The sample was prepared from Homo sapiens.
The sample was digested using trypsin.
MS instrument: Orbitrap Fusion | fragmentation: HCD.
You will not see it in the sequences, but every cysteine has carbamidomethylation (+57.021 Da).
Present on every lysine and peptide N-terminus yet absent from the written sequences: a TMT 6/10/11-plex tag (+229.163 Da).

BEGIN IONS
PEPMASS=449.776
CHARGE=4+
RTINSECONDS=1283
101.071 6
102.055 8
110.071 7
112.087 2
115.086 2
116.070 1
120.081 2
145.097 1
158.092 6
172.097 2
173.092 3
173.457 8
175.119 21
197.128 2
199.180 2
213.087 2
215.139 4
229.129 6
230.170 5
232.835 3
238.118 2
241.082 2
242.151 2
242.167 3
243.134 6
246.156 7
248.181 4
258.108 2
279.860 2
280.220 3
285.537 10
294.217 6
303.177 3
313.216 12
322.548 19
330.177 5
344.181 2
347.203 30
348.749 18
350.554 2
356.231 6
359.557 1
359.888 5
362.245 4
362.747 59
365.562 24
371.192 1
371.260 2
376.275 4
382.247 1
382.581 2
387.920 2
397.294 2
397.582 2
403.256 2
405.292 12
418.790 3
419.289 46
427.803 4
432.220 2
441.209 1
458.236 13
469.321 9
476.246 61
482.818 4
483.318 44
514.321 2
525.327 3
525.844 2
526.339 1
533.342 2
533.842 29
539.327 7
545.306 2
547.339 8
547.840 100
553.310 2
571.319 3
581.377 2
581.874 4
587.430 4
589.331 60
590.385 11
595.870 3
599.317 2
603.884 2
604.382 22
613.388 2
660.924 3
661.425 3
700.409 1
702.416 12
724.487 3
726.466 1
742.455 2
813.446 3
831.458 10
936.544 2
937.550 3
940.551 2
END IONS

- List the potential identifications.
  KHLQELLETAR [0.99]

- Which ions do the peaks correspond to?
  immonium Q 101.071
immonium E 102.055
immonium H 110.071
immonium R-NH3 112.087
internal-TA-CO 145.097
y1-NH3 158.092
internal-TA 173.092
y1 175.119
internal-EL-CO 215.139
y2-NH3 229.129
intact tag 230.170
internal-LQ 242.151
b2³⁺ 242.167
internal-EL 243.134
y2 246.156
internal-QE 258.108
b3³⁺ 279.860
b1²⁺ 294.217
b4³⁺ 322.548
y3-NH3 330.177
internal-LET 344.181
y3 347.203
b2²⁺ 362.747
b5³⁺ 365.562
internal-LQE 371.192
b6³⁺ 403.256
b3²⁺ 419.289
y4-H2O 458.236
y4 476.246
b4²⁺ 483.318
b5-NH3²⁺ 539.327
b5²⁺ 547.840
y5-H2O 571.319
b1 587.430
y5 589.331
b6-NH3²⁺ 595.870
b6²⁺ 604.382
b7²⁺ 660.924
b7²⁺ isotope 661.425
y6 702.416
b2 724.487
y7-H2O 813.446
y7 831.458

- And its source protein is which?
  Maestro heat-like repeat-containing protein family member 1 (MROH1, Q8NDA8), residues 667 to 677.

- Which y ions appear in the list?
  y1, y2, y3, y4, y5, y6 and y7.